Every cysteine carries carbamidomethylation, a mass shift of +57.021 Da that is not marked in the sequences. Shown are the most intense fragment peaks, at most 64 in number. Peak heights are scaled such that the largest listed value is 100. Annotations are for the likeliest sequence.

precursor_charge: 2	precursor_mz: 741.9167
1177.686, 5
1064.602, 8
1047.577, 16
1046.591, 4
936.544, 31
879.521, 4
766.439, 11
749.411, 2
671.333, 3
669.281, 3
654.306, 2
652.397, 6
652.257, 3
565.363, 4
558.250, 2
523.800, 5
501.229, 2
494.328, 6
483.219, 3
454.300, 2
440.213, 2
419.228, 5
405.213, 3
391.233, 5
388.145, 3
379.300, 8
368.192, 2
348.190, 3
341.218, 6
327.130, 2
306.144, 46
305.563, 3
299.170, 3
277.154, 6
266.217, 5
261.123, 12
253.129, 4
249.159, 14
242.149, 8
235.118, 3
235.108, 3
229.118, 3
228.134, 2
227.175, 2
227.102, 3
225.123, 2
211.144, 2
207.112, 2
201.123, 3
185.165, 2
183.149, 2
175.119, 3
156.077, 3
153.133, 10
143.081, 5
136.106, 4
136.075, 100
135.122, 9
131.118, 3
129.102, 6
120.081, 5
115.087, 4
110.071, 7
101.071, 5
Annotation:
m/z 153.133: y1
m/z 266.217: y2
m/z 379.300: y3
m/z 494.328: y4
m/z 565.363: y5
m/z 652.397: y6
m/z 766.439: y7
m/z 879.521: y8
m/z 936.544: y9
m/z 1064.602: y10
m/z 1177.686: y11
m/z 143.081: b2
m/z 306.144: b3
m/z 419.228: b4
m/z 135.122: y1-H2O
m/z 136.106: y1-NH3
m/z 749.411: y7-NH3
m/z 1046.591: y10-H2O
m/z 1047.577: y10-NH3
m/z 523.800: y10-H2O^2
m/z 115.087: a2
m/z 391.233: a4
m/z 201.123: int(DL-CO)
m/z 207.112: int(AY-CO)
m/z 227.175: int(LL)
m/z 228.134: int(LN)
m/z 229.118: int(DL)
m/z 235.108: int(AY)
m/z 242.149: int(LQ)
m/z 249.159: int(YL-CO)
m/z 277.154: int(YL)
m/z 299.170: int(LQG)
m/z 348.190: int(AYL)
m/z 388.145: int(NSAD)
m/z 405.213: int(YLQ)
m/z 101.071: imm. Q
m/z 136.075: imm. Y
Assignment: AAYLQGLNSADLLK[Label:13C(6)]
Estimated confidence: 99%
Mass error: +0.2 ppm
Explained intensity: 79%
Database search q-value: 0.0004
Taxon: Mus musculus

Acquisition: The sample material stems from Mus musculus. Protease: trypsin. Ion dissociation was performed by HCD.